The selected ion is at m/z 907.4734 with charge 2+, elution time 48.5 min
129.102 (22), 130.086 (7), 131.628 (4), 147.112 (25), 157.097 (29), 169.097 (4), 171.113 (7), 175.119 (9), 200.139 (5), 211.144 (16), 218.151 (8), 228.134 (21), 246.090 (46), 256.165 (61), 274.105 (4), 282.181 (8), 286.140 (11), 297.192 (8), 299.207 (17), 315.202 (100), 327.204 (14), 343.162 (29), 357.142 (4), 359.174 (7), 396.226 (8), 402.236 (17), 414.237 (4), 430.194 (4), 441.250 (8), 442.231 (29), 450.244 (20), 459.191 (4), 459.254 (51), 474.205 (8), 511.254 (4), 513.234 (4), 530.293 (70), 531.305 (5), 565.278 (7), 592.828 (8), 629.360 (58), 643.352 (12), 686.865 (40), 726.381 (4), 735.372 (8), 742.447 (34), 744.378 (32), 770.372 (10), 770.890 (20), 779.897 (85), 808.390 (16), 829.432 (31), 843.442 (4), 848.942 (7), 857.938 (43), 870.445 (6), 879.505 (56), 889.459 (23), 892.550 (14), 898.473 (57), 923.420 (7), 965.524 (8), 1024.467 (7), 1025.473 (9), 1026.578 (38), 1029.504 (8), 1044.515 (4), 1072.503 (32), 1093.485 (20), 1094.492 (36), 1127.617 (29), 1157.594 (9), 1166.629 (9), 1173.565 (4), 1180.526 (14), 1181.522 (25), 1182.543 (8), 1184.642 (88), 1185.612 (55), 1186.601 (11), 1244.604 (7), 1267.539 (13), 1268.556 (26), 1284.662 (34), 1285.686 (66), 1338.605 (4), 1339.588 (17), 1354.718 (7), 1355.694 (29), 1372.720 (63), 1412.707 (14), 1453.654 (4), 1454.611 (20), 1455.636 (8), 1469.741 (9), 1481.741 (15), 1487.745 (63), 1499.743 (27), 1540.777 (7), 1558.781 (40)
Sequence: VGVADSTGTFHIVAGSPAK
Confidence in the match: 0.99
PTMs: none; Elemental formula: C80H128N22O26; Calculated mass: 1812.9370 Da; Mass error: -2.6 ppm; Share of listed intensity explained: 75%; Measured neutral mass: 1812.932 Da
Peak identities:
ion	m/z
a2	129.102
y1-NH3	130.086
y1	147.112
b2	157.097
int(PA)	169.097
int(VA)	171.113
y2-H2O	200.139
y2	218.151
int(GVA)	228.134
b3	256.165
int(ADS)	274.105
int(VAD)	286.140
y3-H2O	297.192
a4	299.207
y3	315.202
b4	327.204
int(GVAD)	343.162
y4	402.236
a5	414.237
y5-H2O	441.250
b5	442.231
y5	459.254
b6-H2O	511.254
y6	530.293
y12(2+)	592.828
y7	629.360
y13(2+)	643.352
y14(2+)	686.865
y15-H2O(2+)	735.372
y8	742.447
y15(2+)	744.378
b9-H2O	770.372
y16-H2O(2+)	770.890
y16(2+)	779.897
y17(2+)	829.432
y18-H2O(2+)	848.942
y18(2+)	857.938
y9	879.505
p-H2O(2+)	898.473
y10	1026.578
a11	1044.515
b11	1072.503
y11	1127.617
y12-H2O	1166.629
y12	1184.642
b13	1284.662
y13	1285.686
y14-H2O	1354.718
b14	1355.694
y14	1372.720
b15	1412.707
y15-H2O	1469.741
b16-H2O	1481.741
y15	1487.745
b16	1499.743
y16-H2O	1540.777
y16	1558.781

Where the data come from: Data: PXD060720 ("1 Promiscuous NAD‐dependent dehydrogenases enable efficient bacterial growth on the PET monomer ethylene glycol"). Source species: Paracoccus denitrificans SD1. The sample: material: cells. The peptides come from proteins digested with trypsin. Run on Orbitrap Exploris 480, fragmented with HCD.